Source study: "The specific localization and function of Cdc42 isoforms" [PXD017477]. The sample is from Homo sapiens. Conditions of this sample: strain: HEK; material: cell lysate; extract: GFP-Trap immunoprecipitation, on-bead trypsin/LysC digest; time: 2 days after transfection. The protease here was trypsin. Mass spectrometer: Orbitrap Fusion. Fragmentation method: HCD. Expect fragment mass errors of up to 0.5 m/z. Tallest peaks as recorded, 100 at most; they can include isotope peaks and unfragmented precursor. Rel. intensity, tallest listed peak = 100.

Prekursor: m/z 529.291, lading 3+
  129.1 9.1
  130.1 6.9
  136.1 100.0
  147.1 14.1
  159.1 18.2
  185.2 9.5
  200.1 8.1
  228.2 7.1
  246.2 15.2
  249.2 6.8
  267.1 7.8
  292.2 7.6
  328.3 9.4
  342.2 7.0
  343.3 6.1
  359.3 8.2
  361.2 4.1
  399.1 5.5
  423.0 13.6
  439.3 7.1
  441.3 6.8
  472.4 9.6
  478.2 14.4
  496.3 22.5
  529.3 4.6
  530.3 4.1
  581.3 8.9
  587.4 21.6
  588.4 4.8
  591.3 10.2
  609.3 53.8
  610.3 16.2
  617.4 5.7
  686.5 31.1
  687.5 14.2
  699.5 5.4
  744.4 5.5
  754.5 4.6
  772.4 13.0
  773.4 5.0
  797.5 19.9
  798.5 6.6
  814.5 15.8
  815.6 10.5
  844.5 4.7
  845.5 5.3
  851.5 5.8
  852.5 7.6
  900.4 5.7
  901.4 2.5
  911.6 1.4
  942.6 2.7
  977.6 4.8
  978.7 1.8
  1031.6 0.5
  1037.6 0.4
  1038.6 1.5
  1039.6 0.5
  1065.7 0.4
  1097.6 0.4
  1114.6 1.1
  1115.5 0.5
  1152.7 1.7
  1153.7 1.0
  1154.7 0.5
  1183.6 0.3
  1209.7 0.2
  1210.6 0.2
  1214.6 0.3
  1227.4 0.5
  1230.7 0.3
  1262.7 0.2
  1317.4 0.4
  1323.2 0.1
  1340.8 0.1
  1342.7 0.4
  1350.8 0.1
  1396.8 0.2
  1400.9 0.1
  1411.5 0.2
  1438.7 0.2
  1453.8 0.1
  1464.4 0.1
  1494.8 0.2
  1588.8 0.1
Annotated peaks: y1+ = 147.1; y2+ = 246.2; y3+ = 359.3; y4+ = 472.4; y5+ = 587.4; y6+ = 686.5; y7+ = 814.5; y8+ = 977.6; y11+ = 1262.7; b2+ = 267.1; b5+ = 496.3; b6+ = 609.3; b7+ = 772.4; b8+ = 900.4; b10+ = 1114.6; y1-H2O+ = 129.1; y2-H2O+ = 228.2; y3-NH3+ = 342.2; y7-NH3+ = 797.5; b2-H2O+ = 249.2; b5-H2O+ = 478.2; b6-H2O+ = 591.3; b7-H2O+ = 754.5; y10++ or a6+ = 581.3; imm Y = 136.1; y5+ 13C = 588.4; b6+ 13C = 610.3; y6+ 13C = 687.5; b7+ 13C = 773.4; y7-NH3+ 13C = 798.5; y7+ 13C = 815.6; b8+ 13C = 901.4; y8+ 13C = 978.7; b10+ 13C = 1115.5
Sequences that fit:
1. EHGTALYQVDLLVK [confident, 99%]
Mods: none
Chemical formula: C72H116N18O22
Theoretical neutral mass: 1584.8512 Da
Share of listed intensity explained: 74%
Cleavages seen: 11 of 13
Protein: Kinetochore-associated protein 1 (KNTC1, P50748)
Protein positions: 25-38
Measured neutral mass: 1584.851 Da
Residues the ladder does not order: E1-H2, T4-A5